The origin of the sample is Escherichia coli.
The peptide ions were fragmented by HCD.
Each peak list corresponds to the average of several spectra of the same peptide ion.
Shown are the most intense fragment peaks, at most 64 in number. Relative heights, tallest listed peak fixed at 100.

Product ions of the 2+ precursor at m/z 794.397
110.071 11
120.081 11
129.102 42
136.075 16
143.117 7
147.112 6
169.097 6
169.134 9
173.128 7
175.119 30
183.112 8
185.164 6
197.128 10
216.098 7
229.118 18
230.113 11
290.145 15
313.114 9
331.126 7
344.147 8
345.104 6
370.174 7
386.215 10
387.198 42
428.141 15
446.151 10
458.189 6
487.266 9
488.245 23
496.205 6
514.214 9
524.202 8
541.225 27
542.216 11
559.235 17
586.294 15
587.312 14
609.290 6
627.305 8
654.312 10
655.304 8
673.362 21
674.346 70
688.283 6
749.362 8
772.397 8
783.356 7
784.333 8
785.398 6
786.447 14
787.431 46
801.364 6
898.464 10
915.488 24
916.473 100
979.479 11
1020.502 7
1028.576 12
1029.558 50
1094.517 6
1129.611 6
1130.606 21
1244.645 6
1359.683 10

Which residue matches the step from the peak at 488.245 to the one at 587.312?
That is a gap of 99.067, so it matches valine (V) (residue mass 99.068).

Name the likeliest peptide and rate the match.
LDDNTIEISVTPN(deam)R
Match probability: 99%

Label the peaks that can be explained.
[(916.473, "y(8)"), (674.346, "y(6)"), (1029.558, "y(9)"), (787.431, "y(7)"), (387.198, "y(3)"), (175.119, "y(1)"), (541.225, "b(5)-H2O"), (488.245, "y(4)"), (1130.606, "y(10)"), (229.118, "b(2)"), (559.235, "b(5)"), (290.145, "y(2)"), (587.312, "y(5)"), (542.216, "b(5)-NH3"), (654.312, "b(6)-H2O"), (898.464, "y(8)-H2O"), (1359.683, "y(12)"), (446.151, "int(DDNT)"), (313.114, "int(DNT-H2O)"), (784.333, "b(7)-NH3"), (344.147, "b(3)"), (331.126, "int(DNT)"), (216.098, "int(NT)"), (783.356, "b(7)-H2O"), (370.174, "y(3)-NH3"), (345.104, "int(DDN)"), (458.189, "b(4)"), (1244.645, "y(11)"), (785.398, "precursor-H2O^2"), (801.364, "b(7)")]

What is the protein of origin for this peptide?
Phenylalanine--tRNA ligase beta subunit (pheT, P07395), residues 153 to 166.

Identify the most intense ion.
The peak at m/z 916.473 belongs to y(8), i.e. the last 8 residues (EISVTPNR), charge 1+.

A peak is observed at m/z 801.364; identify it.
The ion b(7) accounts for m/z 801.364: the first 7 residues (LDDNTIE), charge 1+.